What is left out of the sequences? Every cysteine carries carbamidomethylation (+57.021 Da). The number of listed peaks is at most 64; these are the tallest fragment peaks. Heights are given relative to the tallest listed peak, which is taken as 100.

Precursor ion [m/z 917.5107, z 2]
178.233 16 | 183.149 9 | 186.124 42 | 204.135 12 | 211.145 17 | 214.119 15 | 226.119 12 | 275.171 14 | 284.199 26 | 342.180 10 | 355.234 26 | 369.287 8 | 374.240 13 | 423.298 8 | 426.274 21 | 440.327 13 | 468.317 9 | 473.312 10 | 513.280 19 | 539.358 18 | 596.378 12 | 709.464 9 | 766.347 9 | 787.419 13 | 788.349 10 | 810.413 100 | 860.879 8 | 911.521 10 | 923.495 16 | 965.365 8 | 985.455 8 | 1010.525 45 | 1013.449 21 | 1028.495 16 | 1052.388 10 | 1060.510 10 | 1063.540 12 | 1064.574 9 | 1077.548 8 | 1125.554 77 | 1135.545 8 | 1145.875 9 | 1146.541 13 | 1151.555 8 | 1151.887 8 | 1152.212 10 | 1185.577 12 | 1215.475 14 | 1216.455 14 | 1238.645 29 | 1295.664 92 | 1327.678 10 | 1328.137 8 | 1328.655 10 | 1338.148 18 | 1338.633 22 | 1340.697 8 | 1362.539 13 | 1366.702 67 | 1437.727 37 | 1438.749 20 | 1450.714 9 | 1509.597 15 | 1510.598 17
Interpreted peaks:
513.280 y5
810.413 y8 +PAE
923.495 y9 +L
1010.525 y10 +S
1125.554 y11 +D
1238.645 y12 +L
1295.664 y13 +G
1366.702 y14 +A
1437.727 y15 +A
284.199 b3 +LGL
468.317 b5 +LA
539.358 b6 +A
596.378 b7 +G
709.464 b8 +L
911.521 b10 +DS
440.327 a5
183.149 int. LP-CO
211.145 int. LP
355.234 int. GLLA
Rank 1: LGLLAAGLDSLPAESPGPR, near certain, 99%
Mods: none | Chemical formula: C81H136N22O26 | Theoretical neutral mass: 1832.9996 Da | Cleavages seen: 10 of 18 | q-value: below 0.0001 | Residues whose order the peaks leave open: L1-L3, P12-E14, S15-R19

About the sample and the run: Digestion: trypsin. Note that the data were acquired on Orbitrap Fusion Lumos with HCD fragmentation.